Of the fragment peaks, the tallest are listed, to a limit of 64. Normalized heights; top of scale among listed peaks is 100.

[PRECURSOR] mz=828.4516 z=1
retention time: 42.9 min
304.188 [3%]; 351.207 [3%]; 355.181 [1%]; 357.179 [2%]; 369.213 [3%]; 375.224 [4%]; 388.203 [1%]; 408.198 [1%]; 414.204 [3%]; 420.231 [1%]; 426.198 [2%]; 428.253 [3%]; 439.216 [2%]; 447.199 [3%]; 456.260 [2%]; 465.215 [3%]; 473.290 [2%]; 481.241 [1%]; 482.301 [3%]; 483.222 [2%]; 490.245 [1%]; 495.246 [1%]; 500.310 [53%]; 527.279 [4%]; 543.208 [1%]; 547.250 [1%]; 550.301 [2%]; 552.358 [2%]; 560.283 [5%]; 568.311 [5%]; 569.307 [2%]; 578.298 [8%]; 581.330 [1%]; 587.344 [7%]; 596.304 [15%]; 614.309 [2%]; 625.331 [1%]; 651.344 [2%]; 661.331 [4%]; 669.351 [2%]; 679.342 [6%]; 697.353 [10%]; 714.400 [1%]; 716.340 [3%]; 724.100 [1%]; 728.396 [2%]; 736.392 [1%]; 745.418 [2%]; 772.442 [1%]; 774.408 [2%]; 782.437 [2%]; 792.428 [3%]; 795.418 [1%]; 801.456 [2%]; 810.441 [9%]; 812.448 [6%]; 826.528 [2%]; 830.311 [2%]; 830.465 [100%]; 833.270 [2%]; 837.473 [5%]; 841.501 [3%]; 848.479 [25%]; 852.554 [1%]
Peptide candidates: {"GPSSPGLTL": 0.99}
Modified residues: none
Elemental formula: C36H61N9O13
Error: +6.6 ppm
Bonds covered: 6 of 8
Protein match: Prostate tumor-overexpressed gene 1 protein (PTOV1, Q86YD1)
Location: 70-78
Taxon: Homo sapiens
Neutral mass: 827.444 Da
Fragment assignments: 369.213 -> int. PGLT, 426.198 -> b5, 465.215 -> b6-H2O, 482.301 -> y5-H2O, 483.222 -> b6, 500.310 -> y5, 568.311 -> a7, 569.307 -> a7 13C, 578.298 -> b7-H2O, 587.344 -> y6, 596.304 -> b7, 669.351 -> a8, 679.342 -> b8-H2O, 697.353 -> b8, 810.441 -> precursor-H2O

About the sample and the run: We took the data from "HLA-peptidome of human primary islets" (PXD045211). Organism of origin: Homo sapiens. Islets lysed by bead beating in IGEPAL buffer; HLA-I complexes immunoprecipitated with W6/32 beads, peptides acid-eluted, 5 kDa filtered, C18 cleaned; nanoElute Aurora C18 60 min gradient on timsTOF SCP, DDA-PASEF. Sample conditions: material: pancreatic islets; clinical group: non-diabetic donor; treatment: none (untreated); extract: HLA class I-bound peptides (W6/32 immunoprecipitation). Undigested sample; no protease applied. The mass spectrometer used for acquisition was timsTOF SCP.